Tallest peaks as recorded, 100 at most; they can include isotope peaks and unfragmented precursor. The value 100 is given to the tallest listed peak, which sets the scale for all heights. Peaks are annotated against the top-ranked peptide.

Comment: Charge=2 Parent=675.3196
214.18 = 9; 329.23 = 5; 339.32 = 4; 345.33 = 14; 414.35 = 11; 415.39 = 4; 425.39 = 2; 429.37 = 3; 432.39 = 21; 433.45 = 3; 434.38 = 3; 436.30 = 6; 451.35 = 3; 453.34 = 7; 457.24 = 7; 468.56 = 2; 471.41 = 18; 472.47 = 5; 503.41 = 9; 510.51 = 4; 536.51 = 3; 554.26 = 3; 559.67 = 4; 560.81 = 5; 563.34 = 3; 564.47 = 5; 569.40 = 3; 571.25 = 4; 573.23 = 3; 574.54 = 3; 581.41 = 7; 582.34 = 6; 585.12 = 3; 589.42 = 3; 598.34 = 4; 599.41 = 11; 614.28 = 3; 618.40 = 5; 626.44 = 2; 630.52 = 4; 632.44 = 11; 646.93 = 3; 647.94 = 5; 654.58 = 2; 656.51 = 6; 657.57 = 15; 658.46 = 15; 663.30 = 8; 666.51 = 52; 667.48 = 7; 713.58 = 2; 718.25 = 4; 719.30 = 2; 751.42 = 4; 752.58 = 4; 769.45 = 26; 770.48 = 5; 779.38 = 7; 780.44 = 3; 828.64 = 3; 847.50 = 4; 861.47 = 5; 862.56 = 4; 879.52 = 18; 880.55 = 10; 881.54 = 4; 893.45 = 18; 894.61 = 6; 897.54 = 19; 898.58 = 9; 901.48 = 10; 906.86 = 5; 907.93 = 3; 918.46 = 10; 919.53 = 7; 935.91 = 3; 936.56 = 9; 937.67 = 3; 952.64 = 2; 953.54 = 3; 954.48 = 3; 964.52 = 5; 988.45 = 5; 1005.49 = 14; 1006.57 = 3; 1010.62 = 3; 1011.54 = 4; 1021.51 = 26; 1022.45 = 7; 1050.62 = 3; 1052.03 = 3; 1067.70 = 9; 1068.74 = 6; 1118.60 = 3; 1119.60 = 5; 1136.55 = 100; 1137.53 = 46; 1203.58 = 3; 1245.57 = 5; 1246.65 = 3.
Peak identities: y(3) +PTK at 345.33, y(4) +S at 432.39, y(5) +A at 503.41, y(6) +E at 632.44, y(7) +F at 779.38, y(8) +N at 893.45, y(9) +A at 964.52, y(10) +G at 1021.51, y(11) +D at 1136.55, b(2) +NV at 214.18, b(3) +D at 329.23, b(5) +GA at 457.24, b(6) +N at 571.25, b(8) +FE at 847.50, b(9) +A at 918.46, b(10) +S at 1005.49, b(12) +PT at 1203.58, y(4)-H2O at 414.35, y(11)-H2O at 1118.60, y(11)-NH3 at 1119.60, b(6)-NH3 at 554.26, b(9)-NH3 at 901.48, b(10)-NH3 at 988.45, a(5) at 429.37, precursor-H2O 2+ at 666.51, y(4)-H2O M+1 at 415.39, y(4) M+1 at 433.45, y(7) M+1 at 780.44, y(8) M+1 at 894.61, b(9) M+1 at 919.53, b(10) M+1 at 1006.57, y(10) M+1 at 1022.45, y(11) M+1 at 1137.53
Interpretation: NVDGANFEASPTK, firm
Formula: C57H88N16O22
Calculated mass: 1348.6259 Da
Error: -0.9 ppm
Share of listed intensity explained: 53%
Bonds covered: 10 of 12
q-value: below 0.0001
Stretches of unproven order: N1-V2, P11-T12

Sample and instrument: Species in the dataset: Bathymodiolus thermophilus and Bathymodiolus azoricus. Sample conditions: material: gill tissue. The protease here was trypsin. Expect fragment mass errors of up to 0.5 m/z.